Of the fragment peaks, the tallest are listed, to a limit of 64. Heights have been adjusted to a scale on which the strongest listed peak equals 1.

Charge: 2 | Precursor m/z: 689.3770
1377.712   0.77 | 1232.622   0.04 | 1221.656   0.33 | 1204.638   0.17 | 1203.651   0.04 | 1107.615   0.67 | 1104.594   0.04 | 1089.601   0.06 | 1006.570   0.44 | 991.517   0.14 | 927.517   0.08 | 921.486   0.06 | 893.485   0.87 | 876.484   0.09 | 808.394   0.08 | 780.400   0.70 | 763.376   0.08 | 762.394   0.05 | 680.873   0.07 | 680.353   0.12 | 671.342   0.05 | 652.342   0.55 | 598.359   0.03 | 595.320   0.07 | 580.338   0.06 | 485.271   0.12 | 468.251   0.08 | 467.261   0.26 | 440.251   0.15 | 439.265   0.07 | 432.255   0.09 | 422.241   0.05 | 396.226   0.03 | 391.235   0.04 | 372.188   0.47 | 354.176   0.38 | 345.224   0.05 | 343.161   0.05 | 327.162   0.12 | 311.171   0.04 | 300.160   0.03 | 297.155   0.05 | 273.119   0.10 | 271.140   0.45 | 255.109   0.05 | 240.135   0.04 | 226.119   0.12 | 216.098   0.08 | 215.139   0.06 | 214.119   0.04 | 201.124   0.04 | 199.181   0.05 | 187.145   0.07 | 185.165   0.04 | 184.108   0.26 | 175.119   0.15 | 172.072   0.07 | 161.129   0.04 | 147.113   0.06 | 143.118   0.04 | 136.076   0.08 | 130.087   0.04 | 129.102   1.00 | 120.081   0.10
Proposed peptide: [Carbamidomethyl]-VNTLLQGYSGIR
Match confidence: 80%
Peaks accounted for:
1377.712   0.77 = ? | 1232.622   0.04 = ? | 1221.656   0.33 = y11 | 1204.638   0.17 = y11-NH3 | 1203.651   0.04 = ? | 1107.615   0.67 = y10 | 1104.594   0.04 = ? | 1089.601   0.06 = y10-H2O | 1006.570   0.44 = y9 | 991.517   0.14 = ? | 927.517   0.08 = ? | 921.486   0.06 = ? | 893.485   0.87 = y8 | 876.484   0.09 = ? | 808.394   0.08 = ? | 780.400   0.70 = y7 | 763.376   0.08 = y7-NH3 | 762.394   0.05 = y7-H2O | 680.873   0.07 = ? | 680.353   0.12 = ? | 671.342   0.05 = ? | 652.342   0.55 = y6 | 598.359   0.03 = b5 | 595.320   0.07 = y5 | 580.338   0.06 = ? | 485.271   0.12 = b4 | 468.251   0.08 = ? | 467.261   0.26 = b4-H2O | 440.251   0.15 = ? | 439.265   0.07 = ? | 432.255   0.09 = y4 | 422.241   0.05 = ? | 396.226   0.03 = ? | 391.235   0.04 = ? | 372.188   0.47 = b3 | 354.176   0.38 = b3-H2O | 345.224   0.05 = y3 | 343.161   0.05 = ? | 327.162   0.12 = ? | 311.171   0.04 = ? | 300.160   0.03 = ? | 297.155   0.05 = ? | 273.119   0.10 = ? | 271.140   0.45 = b2 | 255.109   0.05 = ? | 240.135   0.04 = ? | 226.119   0.12 = ? | 216.098   0.08 = internal NT | 215.139   0.06 = internal TL | 214.119   0.04 = ? | 201.124   0.04 = ? | 199.181   0.05 = ? | 187.145   0.07 = internal TL-CO | 185.165   0.04 = ? | 184.108   0.26 = ? | 175.119   0.15 = y1 | 172.072   0.07 = ? | 161.129   0.04 = ? | 147.113   0.06 = ? | 143.118   0.04 = ? | 136.076   0.08 = immonium Y | 130.087   0.04 = ? | 129.102   1.00 = a1 | 120.081   0.10 = ?

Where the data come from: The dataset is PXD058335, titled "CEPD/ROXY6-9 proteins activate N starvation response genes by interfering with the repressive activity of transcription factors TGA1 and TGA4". The sample is from Arabidopsis thaliana. Proteolysis was carried out with trypsin. The instrument was Q Exactive HF. Multiply charged fragments may be listed at their singly charged m/z, since the data were charge-deconvoluted.